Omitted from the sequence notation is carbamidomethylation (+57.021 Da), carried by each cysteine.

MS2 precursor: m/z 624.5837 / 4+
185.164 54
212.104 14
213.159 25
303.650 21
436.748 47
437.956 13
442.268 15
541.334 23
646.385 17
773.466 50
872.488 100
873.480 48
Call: VLASAVANAENNLQLDPETLWVK (about even)
Explained peaks: 185.164 -> a2, 213.159 -> b2, 436.748 -> y7^2+, 442.268 -> b5, 541.334 -> b6, 646.385 -> y5, 872.488 -> y7

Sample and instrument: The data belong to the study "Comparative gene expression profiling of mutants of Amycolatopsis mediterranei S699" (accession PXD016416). Organism of origin: Amycolatopsis mediterranei S699. Digest: trypsin. The spectra were recorded on Q Exactive.